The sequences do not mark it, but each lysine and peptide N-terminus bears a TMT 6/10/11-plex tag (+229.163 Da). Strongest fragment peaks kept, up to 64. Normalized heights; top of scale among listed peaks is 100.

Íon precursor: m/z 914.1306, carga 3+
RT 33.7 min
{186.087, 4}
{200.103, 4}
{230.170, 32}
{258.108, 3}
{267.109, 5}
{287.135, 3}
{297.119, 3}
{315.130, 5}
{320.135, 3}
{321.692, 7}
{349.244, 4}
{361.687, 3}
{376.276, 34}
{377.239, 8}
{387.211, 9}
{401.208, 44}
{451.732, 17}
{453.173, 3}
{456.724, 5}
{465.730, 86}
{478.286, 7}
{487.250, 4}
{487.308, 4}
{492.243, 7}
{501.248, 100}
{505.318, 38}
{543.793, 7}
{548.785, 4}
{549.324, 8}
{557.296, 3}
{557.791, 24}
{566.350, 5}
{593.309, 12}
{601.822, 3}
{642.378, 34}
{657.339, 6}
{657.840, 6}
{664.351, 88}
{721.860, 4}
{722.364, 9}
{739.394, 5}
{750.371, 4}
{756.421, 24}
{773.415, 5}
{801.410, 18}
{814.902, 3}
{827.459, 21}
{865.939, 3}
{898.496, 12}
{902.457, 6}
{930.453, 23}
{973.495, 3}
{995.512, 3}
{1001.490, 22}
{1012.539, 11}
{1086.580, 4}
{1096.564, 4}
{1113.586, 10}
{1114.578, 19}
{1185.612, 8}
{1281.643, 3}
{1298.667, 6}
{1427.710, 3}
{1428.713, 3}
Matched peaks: 376.276 -> y1 +K; 505.318 -> y2 +E; 642.378 -> y3 +H; 321.692 -> y3(2+); 756.421 -> y4 +N; 827.459 -> y5 +A; 898.496 -> y6 +A; 1012.539 -> y7 +N; 1113.586 -> y8 +T; 557.296 -> y8(2+); 1298.667 -> y10 +GQ; 1427.710 -> y11 +E; 377.239 -> b1 +F; 478.286 -> b2 +T; 549.324 -> b3 +A; 664.351 -> b4 +D; 801.410 -> b5 +H; 401.208 -> b5(2+); 930.453 -> b6 +E; 465.730 -> b6(2+); 1001.490 -> b7 +A; 501.248 -> b7(2+); 1114.578 -> b8 +L; 557.791 -> b8(2+); 1185.612 -> b9 +A; 593.309 -> b9(2+); 657.339 -> b10(2+) +Q; 721.860 -> b11(2+) +E; 750.371 -> b12(2+) +G; 487.308 -> y2-18; 739.394 -> y4-17; 995.512 -> y7-17; 1281.643 -> y10-17; 456.724 -> b6-18(2+); 492.243 -> b7-18(2+); 1096.564 -> b8-18; 548.785 -> b8-18(2+); 349.244 -> a1; 773.415 -> a5; 902.457 -> a6; 973.495 -> a7; 1086.580 -> a8; 186.087 -> int. GQ; 200.103 -> int. AQ; 258.108 -> int. QE; 267.109 -> int. HE; 287.135 -> int. GQT; 297.119 -> int. QEG-18; 315.130 -> int. QEG; 453.173 -> int. ADHE; 230.170 -> intact tag; 657.840 -> b10(2+) 13C; 1428.713 -> y11 13C
Top hit: FTADHEALAQEGQTNAANHEK
Estimated confidence: 0.99
Chemical formula: C111[13C]8H184N32[15N]2O40
Calculated mass: 2739.3618 Da
Precursor error: +3.0 ppm
Matched intensity: 93%
Stretches of unproven order: none

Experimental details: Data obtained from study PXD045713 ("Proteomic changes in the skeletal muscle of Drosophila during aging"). Sample from Drosophila melanogaster. Recorded for this sample: run type: fraction series; strain: w1118; material: thorax (skeletal muscle), male; mixed conditions: age 1 week and 8 weeks; fraction: 8. The enzyme used for digestion was trypsin. Instrument: Orbitrap Fusion, HCD.